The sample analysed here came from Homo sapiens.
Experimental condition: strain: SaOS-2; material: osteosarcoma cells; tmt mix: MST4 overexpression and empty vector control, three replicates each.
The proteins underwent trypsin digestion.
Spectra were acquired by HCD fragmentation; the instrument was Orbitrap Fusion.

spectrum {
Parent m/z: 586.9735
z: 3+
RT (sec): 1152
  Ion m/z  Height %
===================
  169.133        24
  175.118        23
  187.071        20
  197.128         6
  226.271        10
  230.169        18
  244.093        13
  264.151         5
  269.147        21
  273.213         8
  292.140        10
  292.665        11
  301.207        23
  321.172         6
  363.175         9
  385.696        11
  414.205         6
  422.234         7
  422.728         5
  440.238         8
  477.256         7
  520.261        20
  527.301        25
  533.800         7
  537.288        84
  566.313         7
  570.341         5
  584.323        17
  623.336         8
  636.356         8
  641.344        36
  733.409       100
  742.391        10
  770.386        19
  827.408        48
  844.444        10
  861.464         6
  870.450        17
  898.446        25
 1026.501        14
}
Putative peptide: [TMT6plex]-APEGGEGAQPVPGHAR, almost certain, 99%
Mods: a TMT 6/10/11-plex tag on the N-terminus | Theoretical neutral mass: 1757.9012 Da | Precursor mass error: -1.4 ppm | Share of listed intensity explained: 90% | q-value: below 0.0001 | Observed mass: 1757.899 Da | Order taken from the database: P2-E3, G13-A15
Assignments: 175.118 y1, 440.238 y4, 537.288 y5, 269.147 y5²⁺, 636.356 y6, 733.409 y7, 861.464 y8, 301.207 b1, 527.301 b3, 584.323 b4, 641.344 b5, 770.386 b6, 827.408 b7, 898.446 b8, 1026.501 b9, 520.261 y5-NH3, 844.444 y8-NH3, 422.728 y8-NH3²⁺, 566.313 b4-H2O, 623.336 b5-H2O, 273.213 a1, 742.391 a6, 870.450 a8, 169.133 int PV-CO, 187.071 int EG, 197.128 int PV, 244.093 int EGG, 292.140 int PGH, 363.175 int PGHA, 230.169 cleaved tag